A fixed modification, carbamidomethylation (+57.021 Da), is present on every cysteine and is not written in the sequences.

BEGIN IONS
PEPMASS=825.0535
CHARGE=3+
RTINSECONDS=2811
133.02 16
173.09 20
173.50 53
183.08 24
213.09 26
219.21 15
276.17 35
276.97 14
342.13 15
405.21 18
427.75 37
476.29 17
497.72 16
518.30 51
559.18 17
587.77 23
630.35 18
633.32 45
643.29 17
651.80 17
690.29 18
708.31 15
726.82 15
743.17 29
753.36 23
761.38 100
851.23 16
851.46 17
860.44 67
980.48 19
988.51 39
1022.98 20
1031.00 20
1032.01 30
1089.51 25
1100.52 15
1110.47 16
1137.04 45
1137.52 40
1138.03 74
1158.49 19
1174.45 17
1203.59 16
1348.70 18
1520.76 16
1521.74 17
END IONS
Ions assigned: 276.17: y2, 405.21: y3, 518.30: y4, 633.32: y5, 761.38: y6, 860.44: y7, 988.51: y8, 980.48: y16++, 1031.00: y17++, 1137.04: y19++, 183.08: b2-H2O, 1110.47: b10-H2O, 173.09: a2, 213.09: PD internal
Ranking: {"EAPDTAEREETQQQVQDLETR": "99%"}
Modified residues: none
Cleavages seen: 10 of 20
Source protein: Homer protein homolog 3 (Homer3, Q99JP6)
Species: Mus musculus

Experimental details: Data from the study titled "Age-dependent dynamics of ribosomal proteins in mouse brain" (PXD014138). The sample analysed here came from Mus musculus. The sample: strain: CD-1 IGS. Proteins were subjected to digestion with trypsin. Tandem mass spectra were obtained on Orbitrap Fusion.